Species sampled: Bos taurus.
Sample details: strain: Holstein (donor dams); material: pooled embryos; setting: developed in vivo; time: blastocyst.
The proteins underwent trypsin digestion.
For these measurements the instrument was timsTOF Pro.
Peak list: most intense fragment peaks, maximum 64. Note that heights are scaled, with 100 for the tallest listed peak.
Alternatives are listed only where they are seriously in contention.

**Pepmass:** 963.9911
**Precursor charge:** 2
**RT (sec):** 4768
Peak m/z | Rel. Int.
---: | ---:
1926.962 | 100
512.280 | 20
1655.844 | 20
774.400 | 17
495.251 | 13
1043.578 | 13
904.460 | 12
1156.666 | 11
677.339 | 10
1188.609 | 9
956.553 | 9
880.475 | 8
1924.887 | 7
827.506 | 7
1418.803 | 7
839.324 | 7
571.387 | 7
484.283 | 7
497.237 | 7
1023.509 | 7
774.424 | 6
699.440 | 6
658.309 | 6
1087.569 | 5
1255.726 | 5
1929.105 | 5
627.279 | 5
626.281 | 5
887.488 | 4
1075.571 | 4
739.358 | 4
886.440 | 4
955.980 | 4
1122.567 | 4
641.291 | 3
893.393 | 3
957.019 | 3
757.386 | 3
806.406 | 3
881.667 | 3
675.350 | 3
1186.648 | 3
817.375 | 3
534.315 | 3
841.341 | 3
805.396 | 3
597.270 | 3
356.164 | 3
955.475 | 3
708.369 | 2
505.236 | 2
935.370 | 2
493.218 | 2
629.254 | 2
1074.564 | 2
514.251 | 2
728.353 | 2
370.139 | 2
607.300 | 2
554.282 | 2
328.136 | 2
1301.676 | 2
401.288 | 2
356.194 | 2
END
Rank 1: VGDPQELNGIVQALC[Carbamidomethyl]GTR
Conf.: high, 99%
PTMs: carbamidomethylation on C15 | Elemental formula: C80H135N25O28S | Error: +2.5 ppm | Intensity explained: 45% | Protein: Fatty acid synthase (FASN, Q71SP7) | Position in protein: 299-316 | Precursor neutral mass: 1925.968 Da | Residues whose order the peaks leave open: V1-D3, P4-Q5, G9-I10, A13-L14, C15-R18
Peak identities:
y4: 493.218
y6: 677.339
y7: 805.396
y8: 904.460
y10: 1074.564
y11: 1188.609
y12: 1301.676
y15: 1655.844
b5: 497.237
b6: 626.281
b7: 739.358
b10: 1023.509
b11: 1122.567
y8-H2O: 886.440
b9-NH3: 893.393
p-NH3^2: 955.475
p: 1926.962
p-NH3^2 M+1: 955.980